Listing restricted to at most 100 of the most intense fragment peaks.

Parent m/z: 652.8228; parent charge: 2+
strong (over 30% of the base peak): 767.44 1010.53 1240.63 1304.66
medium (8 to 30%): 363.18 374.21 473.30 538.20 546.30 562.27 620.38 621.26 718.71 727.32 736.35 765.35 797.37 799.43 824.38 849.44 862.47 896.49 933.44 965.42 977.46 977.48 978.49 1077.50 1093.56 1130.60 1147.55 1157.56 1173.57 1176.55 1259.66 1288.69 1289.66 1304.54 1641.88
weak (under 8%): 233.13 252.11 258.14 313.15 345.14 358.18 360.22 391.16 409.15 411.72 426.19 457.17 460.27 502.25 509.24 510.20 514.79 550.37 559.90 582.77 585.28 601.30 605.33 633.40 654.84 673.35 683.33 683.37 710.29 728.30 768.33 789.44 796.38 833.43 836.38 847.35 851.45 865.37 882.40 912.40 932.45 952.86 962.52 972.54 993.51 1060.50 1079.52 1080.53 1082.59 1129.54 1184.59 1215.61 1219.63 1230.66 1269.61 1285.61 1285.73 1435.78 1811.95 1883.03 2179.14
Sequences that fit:
  FM(ox)NEFFLNVK: very strong, 99%
Mass error: +3.0 ppm
Intensity explained: 23%
Protein's organism: Mus musculus
Observed mass: 1303.631 Da
Stretches of unproven order: N8-K10
Annotated peaks:
y3 360.22
b3 409.15
y4 473.30
a4 510.20
b4 538.20
y5 620.38
b5-CH4SO 621.26
y6 767.44
b6-CH4SO 768.33
y7 896.49
y8-NH3 993.51
y8 1010.53
y9-CH4SO 1093.56
y9 1157.56

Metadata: Source organism: Mus musculus. Sample conditions: treatment: proximity-dependent biotinylation of Lima1 interactors; extract: anti-biotin antibody enrichment of biotinylated peptides. Enzymatic digestion was performed using trypsin. Instrument | timsTOF Pro. The peak lists were processed by MaxQuant, which moves fragments of known charge to their 1+ m/z.